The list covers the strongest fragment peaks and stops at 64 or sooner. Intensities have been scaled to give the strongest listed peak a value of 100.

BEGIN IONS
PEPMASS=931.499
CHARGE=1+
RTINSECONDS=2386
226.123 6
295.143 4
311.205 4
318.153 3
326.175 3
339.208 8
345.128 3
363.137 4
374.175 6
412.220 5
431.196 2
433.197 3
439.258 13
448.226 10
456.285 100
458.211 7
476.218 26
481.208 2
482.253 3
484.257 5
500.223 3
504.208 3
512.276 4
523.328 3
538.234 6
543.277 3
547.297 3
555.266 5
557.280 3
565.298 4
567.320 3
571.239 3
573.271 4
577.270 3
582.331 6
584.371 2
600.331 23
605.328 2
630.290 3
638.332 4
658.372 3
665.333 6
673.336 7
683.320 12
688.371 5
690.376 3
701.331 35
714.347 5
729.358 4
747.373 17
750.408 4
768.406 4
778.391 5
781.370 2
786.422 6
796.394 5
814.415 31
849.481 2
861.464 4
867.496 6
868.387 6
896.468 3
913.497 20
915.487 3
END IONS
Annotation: internal PQ at 226.123, internal LM(+15.99)G at 318.153, internal PQL at 339.208, b5-CH4SO at 412.220, y4-NH3 at 439.258, a5 at 448.226, y4 at 456.285, b5-H2O at 458.211, b5 at 476.218, b6-H2O at 555.266, b6 at 573.271, y6-H2O at 582.331, y6 at 600.331, a7 at 673.336, b7-H2O at 683.320, b7 at 701.331, y7-H2O at 729.358, y7 at 747.373, b8-CH4SO at 750.408, a8 at 786.422, b8 at 814.415, precursor-CH4SO at 867.496
Sequence: ALM(+15.99)GSPQLV, probability 99%
Modified residues: oxidation on M3
Intensity explained: 67%
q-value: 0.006
Taxon: Homo sapiens

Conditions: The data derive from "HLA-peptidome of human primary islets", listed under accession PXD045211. Origin (species): Homo sapiens. Sample conditions: material: pancreatic islets; clinical group: non-diabetic donor; treatment: none (untreated); extract: HLA class I-bound peptides (W6/32 immunoprecipitation). The peptides were analyzed without enzymatic digestion. Spectra from timsTOF SCP.